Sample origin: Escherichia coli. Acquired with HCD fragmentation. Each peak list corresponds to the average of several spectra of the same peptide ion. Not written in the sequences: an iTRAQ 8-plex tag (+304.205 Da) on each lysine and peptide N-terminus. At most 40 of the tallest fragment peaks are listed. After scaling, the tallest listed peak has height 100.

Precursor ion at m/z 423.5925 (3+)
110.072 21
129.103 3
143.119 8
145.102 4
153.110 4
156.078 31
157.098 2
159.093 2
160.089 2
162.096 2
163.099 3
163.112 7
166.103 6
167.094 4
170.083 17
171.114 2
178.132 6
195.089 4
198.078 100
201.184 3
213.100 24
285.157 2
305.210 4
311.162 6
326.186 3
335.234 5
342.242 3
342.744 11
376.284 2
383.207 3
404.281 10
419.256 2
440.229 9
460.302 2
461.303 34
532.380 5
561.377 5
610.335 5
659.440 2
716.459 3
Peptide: VGVVGIGGLGH
P(correct): 99%
Other possibilities: n/a
Modified residues: only the fixed ones | Formula: C50[13C]7H97N16[15N]O15 | Theoretical neutral mass: 1267.7555 Da | Backbone bonds with an ion: 9 of 10 | Protein: Aldehyde reductase YahK (yahK, P75691) | Protein's organism: Escherichia coli | Order not shown by the fragments: none
Fragment ions: 110.072 is immonium H, 129.103 is internal GV-CO, 143.119 is internal GI-CO, 156.078 is y1, 157.098 is internal GV, 171.114 is internal GI, 195.089 is y2-H2O, 213.100 is y2, 285.157 is internal GIGG, 305.210 is whole tag, 326.186 is y3, 376.284 is a1, 383.207 is y4, 404.281 is b1, 440.229 is y5, 461.303 is b2, 532.380 is a3, 610.335 is y7, 659.440 is b4, 716.459 is b5